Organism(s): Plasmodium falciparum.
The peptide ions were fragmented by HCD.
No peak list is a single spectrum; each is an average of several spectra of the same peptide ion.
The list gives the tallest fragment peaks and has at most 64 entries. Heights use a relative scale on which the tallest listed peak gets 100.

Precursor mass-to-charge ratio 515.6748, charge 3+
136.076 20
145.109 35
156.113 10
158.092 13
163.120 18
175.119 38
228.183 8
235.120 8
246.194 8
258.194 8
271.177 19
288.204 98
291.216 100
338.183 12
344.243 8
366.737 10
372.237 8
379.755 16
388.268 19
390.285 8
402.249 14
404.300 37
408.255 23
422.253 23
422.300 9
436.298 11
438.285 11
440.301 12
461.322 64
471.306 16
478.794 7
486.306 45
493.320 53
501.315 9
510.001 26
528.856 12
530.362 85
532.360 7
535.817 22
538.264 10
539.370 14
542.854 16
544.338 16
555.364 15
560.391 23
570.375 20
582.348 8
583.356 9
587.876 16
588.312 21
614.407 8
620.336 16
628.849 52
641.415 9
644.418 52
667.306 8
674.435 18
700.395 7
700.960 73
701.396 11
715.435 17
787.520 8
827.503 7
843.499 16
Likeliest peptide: [iTRAQ4plex]-ILDK[iTRAQ4plex]LNVGLK[iTRAQ4plex]
Match probability: 99%
Modifications: an iTRAQ 4-plex tag on the N-terminus, an iTRAQ 4-plex tag on K4 and an iTRAQ 4-plex tag on K10
Bond coverage: 9 of 9
Order taken from the database: none
Peaks accounted for: 291.216 y1, 404.300 y2, 461.322 y3, 560.391 y4, 674.435 y5, 787.520 y6, 530.362 y7^2, 587.876 y8^2, 644.418 y9^2, 258.194 b1, 486.306 b3, 379.755 b4^2, 436.298 b5^2, 493.320 b6^2, 542.854 b7^2, 510.001 precursor-NH3^3, 501.315 int(LDK[iTRAQ4plex]), 614.407 int(LDK[iTRAQ4plex]L), 145.109 tag ion